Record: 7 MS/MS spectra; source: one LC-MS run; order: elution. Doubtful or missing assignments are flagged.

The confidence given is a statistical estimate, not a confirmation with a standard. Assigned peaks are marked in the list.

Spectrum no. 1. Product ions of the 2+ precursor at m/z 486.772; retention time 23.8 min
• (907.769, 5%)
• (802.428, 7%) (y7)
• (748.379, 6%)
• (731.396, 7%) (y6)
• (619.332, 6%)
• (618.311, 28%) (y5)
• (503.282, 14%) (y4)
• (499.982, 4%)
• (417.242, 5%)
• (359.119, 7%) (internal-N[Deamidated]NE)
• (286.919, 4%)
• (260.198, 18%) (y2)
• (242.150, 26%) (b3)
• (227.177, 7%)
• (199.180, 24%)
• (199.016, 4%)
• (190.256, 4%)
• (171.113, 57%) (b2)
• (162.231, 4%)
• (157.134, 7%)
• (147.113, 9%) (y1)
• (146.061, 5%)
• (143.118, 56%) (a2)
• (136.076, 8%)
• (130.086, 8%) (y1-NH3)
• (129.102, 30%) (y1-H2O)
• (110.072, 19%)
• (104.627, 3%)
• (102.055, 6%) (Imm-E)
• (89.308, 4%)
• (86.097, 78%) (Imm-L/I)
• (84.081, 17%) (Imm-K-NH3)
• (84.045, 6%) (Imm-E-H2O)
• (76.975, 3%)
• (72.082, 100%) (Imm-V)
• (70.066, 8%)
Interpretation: VAALN[Deamidated]NELK 0.95
Modifications: deamidation on N5 | Share of listed intensity explained: 78% | Backbone bonds with an ion: 6 of 8

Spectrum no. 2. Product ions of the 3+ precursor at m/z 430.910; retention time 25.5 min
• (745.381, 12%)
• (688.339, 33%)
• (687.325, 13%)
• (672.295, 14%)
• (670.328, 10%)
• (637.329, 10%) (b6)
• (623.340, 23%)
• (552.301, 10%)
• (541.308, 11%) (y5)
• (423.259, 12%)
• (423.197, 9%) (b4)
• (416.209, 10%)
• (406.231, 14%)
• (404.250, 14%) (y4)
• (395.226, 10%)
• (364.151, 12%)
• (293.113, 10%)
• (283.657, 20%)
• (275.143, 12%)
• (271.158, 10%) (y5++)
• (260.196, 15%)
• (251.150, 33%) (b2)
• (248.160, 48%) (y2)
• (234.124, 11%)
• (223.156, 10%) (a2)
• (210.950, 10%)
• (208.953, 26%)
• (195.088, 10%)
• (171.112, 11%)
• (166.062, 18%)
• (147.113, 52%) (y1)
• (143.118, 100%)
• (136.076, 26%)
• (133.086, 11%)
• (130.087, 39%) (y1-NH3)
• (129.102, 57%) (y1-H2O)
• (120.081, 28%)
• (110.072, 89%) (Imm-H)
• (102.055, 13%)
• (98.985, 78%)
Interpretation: IHGDLTLHGVTK 0.99
Modifications: none | Share of listed intensity explained: 40% | Backbone bonds with an ion: 7 of 11

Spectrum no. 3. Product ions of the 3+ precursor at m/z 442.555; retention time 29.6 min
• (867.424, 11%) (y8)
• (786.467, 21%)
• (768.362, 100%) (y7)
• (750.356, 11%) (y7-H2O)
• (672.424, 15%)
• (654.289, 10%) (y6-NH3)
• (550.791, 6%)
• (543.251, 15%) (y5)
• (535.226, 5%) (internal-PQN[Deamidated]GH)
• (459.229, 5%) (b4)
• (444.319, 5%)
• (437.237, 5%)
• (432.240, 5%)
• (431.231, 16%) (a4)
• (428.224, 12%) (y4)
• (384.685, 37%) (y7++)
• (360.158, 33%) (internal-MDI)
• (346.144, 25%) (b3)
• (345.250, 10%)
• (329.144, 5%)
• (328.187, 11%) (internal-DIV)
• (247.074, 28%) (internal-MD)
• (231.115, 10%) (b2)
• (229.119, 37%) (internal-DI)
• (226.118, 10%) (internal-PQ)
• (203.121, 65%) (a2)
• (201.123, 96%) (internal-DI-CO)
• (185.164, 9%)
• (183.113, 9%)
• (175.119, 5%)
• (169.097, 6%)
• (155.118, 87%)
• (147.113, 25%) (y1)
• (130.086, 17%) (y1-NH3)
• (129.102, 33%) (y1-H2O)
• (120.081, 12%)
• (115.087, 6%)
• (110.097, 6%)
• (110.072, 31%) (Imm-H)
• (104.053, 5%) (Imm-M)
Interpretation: VMDIVPQN[Deamidated]GHSK 0.99
Modifications: deamidation on N8 | Share of listed intensity explained: 75% | Backbone bonds with an ion: 7 of 11

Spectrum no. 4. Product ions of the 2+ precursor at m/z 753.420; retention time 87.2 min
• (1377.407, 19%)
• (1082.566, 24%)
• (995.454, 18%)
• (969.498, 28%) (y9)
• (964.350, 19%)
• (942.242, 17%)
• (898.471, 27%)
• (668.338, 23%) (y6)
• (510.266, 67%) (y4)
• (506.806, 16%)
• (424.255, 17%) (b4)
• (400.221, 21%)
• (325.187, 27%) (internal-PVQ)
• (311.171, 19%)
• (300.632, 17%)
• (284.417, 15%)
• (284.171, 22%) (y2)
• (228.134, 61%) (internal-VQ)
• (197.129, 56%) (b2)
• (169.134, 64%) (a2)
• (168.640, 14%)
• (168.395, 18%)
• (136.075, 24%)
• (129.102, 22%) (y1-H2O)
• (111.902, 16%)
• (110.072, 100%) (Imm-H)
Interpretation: VPVQLTSISAPEHK 0.90
Modifications: none | Share of listed intensity explained: 63% | Backbone bonds with an ion: 6 of 13

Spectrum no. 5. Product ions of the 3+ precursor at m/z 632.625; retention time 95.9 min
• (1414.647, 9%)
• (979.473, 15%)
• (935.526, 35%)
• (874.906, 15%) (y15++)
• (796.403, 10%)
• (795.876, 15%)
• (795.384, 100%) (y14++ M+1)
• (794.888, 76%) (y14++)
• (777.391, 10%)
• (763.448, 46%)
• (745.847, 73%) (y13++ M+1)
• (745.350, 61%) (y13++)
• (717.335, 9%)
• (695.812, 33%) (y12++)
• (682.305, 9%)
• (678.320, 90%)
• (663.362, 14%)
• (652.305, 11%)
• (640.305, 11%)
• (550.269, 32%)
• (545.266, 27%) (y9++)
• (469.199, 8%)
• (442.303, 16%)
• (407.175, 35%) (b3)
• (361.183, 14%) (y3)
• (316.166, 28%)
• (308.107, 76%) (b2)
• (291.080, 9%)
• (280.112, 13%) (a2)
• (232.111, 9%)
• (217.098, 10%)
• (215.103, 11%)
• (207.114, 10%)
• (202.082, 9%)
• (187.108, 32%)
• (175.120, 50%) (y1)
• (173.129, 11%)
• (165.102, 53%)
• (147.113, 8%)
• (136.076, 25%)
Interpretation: FC[Carbamidomethyl]VVEGDLQTN[Deamidated]RDADR 0.70; or FC[Carbamidomethyl]VVEGDLQ[Deamidated]TNRDADR 0.20
Too few site-determining ions to place the modification firmly.

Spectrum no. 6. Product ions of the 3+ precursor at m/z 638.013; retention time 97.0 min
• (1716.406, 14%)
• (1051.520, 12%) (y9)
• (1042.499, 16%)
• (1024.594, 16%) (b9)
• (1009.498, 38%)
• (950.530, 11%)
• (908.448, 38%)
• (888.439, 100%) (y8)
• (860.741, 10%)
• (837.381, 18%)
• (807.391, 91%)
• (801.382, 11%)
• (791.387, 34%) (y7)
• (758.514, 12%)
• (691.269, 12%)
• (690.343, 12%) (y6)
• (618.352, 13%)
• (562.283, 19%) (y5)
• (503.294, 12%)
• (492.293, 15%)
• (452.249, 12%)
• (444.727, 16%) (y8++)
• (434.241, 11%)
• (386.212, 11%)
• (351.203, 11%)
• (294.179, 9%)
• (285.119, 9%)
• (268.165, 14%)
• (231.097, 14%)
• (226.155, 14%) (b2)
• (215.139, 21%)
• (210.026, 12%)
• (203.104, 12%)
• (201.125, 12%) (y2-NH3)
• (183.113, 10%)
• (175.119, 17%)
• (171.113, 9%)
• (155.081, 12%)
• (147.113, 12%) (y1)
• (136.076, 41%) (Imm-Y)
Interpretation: PKPPINLTYPTQSEQAK 0.90
Modifications: none | Share of listed intensity explained: 37% | Backbone bonds with an ion: 7 of 16

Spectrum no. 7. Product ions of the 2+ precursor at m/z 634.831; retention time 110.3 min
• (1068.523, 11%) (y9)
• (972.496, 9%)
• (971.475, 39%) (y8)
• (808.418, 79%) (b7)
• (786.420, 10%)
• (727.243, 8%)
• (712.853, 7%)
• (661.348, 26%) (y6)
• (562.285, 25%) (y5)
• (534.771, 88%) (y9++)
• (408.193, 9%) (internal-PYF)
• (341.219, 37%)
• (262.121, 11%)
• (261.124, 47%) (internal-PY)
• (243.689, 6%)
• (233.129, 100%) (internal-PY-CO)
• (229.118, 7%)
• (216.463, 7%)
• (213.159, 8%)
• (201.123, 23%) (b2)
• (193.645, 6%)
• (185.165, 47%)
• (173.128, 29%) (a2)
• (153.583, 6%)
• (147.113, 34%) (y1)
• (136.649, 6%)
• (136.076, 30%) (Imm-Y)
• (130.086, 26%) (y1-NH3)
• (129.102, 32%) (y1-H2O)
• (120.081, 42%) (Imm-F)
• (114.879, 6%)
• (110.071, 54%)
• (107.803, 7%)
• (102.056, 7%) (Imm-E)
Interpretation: LSPYFVTNAEK 0.99
Modifications: none | Share of listed intensity explained: 73% | Backbone bonds with an ion: 6 of 10

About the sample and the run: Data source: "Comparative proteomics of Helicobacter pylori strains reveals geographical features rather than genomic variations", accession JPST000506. Conditions of this sample: organism: Helicobacter pylori. Proteolytic enzyme: trypsin.